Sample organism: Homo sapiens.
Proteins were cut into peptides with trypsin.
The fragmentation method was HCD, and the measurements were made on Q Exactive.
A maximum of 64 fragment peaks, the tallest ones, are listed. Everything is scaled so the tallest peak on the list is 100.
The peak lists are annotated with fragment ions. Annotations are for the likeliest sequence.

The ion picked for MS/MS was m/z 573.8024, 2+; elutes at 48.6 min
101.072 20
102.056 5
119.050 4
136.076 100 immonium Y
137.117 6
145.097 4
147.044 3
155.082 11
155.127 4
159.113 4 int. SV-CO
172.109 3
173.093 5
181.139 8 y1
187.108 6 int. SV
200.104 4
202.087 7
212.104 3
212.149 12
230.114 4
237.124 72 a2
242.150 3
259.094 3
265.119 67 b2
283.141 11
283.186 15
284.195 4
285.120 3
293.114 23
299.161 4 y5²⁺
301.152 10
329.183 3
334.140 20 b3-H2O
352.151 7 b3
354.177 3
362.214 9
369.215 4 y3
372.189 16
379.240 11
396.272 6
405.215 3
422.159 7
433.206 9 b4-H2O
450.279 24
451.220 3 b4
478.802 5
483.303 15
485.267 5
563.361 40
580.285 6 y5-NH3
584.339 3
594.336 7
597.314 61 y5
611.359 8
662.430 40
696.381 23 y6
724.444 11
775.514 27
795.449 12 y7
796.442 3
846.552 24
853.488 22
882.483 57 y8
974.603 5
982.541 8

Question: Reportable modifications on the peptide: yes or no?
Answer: Yes, this peptide carries a heavy SILAC label on R10.

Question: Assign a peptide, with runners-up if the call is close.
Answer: TYSVVPMTSR[+6.0201] (secure, 99%)

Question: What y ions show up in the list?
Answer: y1, y3, y5, y6, y7 and y8.